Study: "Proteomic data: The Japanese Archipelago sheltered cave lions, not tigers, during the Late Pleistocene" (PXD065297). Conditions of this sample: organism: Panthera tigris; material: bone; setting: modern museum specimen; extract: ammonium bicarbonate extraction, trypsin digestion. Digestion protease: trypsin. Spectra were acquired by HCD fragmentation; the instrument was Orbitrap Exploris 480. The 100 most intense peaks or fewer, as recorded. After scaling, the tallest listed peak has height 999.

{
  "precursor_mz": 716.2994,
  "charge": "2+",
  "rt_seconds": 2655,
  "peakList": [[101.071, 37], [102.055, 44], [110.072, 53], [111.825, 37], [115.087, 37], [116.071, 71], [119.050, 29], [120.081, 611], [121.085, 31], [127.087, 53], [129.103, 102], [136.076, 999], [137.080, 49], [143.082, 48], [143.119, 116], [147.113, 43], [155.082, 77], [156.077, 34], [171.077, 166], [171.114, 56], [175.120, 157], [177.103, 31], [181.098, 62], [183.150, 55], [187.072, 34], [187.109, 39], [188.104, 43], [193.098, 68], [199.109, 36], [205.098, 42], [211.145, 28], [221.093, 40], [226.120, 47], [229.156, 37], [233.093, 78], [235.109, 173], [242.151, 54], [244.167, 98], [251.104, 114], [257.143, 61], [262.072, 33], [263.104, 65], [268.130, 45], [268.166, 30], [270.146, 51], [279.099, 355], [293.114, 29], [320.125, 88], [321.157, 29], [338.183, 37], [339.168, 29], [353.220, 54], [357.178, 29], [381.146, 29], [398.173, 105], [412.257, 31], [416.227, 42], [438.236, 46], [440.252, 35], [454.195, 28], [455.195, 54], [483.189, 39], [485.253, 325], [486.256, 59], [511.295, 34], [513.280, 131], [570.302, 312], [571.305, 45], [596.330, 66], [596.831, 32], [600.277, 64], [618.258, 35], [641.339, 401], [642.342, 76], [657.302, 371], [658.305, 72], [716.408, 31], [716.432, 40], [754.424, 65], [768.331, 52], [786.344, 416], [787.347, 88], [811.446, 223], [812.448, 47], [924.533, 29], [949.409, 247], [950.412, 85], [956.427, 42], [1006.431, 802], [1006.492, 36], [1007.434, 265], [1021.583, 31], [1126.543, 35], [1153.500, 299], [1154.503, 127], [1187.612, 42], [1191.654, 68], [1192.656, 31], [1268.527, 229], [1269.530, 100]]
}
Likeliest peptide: YDFGYEGDFYR [very strong, 99%]
Calculated monoisotopic mass: 1430.5779 Da
Error: +4.4 ppm
Backbone bonds with an ion: 10 of 10
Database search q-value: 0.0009
Order not fixed by the main ion series: none
Fragment assignments:
ion	m/z
y1	175.120
y2	338.183
y3	485.253
y4	600.277
y5	657.302
y6	786.344
y7	949.409
y8	1006.431
y9	1153.500
y10	1268.527
b2	279.099
b4	483.189
y2-17	321.157
y6-18	768.331
a2	251.104
a3	398.173
a4	455.195
int. FG-28	177.103
int. EG	187.072
int. GY-28	193.098
int. FG	205.098
int. GY	221.093
int. DF-28	235.109
int. DF	263.104
int. YE	293.114
int. DFG	320.125
imm E	102.055
imm F	120.081
imm Y	136.076
imm F isotope	121.085
imm Y isotope	137.080
y3 isotope	486.256
y5 isotope	658.305
y6 isotope	787.347
y7 isotope	950.412
y8 isotope	1007.434
y9 isotope	1154.503
y10 isotope	1269.530